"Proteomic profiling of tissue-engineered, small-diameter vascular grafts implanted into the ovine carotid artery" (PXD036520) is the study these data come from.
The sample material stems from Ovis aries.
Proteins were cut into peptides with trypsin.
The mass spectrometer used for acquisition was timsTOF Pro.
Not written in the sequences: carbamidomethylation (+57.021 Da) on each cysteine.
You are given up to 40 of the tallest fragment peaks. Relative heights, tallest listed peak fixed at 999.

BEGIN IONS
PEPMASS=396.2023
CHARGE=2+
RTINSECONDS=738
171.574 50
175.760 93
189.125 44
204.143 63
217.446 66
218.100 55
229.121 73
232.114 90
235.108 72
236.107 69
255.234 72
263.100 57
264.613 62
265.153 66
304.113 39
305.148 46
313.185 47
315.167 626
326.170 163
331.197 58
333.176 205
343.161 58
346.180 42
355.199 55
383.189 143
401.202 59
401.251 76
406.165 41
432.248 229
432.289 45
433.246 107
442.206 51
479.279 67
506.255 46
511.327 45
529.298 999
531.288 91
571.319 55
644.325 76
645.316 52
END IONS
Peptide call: FDPVEGK
Estimated confidence: probable, 95%
PTMs: none
Residues whose order the peaks leave open: E5-K7
Peak annotations:
ion	m/z
y3	333.176
y4	432.248
y5	529.298
y5++	265.153
y6	644.325
b2	263.100
y3-H2O	315.167
a2	235.108
internal-PVE	326.170
internal-PVEG	383.189